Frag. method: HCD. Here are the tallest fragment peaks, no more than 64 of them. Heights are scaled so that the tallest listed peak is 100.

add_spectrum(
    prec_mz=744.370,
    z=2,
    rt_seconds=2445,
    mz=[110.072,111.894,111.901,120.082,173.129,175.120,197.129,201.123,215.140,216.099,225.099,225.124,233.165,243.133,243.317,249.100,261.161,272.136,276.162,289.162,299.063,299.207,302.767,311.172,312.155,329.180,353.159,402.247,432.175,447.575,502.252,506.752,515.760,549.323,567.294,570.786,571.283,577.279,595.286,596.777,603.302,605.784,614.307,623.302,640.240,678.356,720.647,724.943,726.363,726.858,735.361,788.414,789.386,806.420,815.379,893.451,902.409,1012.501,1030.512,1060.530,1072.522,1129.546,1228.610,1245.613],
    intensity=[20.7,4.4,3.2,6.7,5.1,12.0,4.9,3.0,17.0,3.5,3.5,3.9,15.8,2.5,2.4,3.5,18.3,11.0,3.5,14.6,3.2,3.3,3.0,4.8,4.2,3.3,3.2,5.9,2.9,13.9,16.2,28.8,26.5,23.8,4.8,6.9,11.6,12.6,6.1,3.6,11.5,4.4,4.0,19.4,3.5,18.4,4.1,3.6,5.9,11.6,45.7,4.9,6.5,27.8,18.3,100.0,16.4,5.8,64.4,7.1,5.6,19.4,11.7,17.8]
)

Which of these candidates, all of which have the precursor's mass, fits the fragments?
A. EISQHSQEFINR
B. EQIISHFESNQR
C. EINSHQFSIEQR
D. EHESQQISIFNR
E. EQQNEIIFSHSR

EISQHSQEFINR, labeled A. Number of matched b and y ions: 13 for A, 1 for B, 4 for C, 3 for D and 1 for E.

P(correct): 99%
Peak identities: y1 +R 175.12 | y2 +N 289.16 | y3 +I 402.25 | y4 +F 549.32 | y5 +E 678.36 | y6 +Q 806.42 | y7 +S 893.45 | y8 +H 1030.51 | y8^2 515.76 | y10 +SQ 1245.61 | y10^2 623.30 | b2 +EI 243.13 | b5 +SQH 595.29 | y2-17 272.14 | y6-18 788.41 | y6-17 789.39 | y8-18 1012.50 | y8-18^2 506.75 | y9-18^2 570.79 | y10-18^2 614.31 | b2-18 225.12 | b3-18 312.16 | b5-18 577.28 | a2 215.14 | a5 567.29 | precursor-18^2 735.36 | internal IS-28 173.13 | internal IS 201.12 | internal SQ 216.10 | internal HS 225.10 | internal FI-28 233.17 | internal FI 261.16 | internal ISQ-18 311.17 | internal ISQ 329.18 | internal SQH 353.16 | imm(H) 110.07 | imm(F) 120.08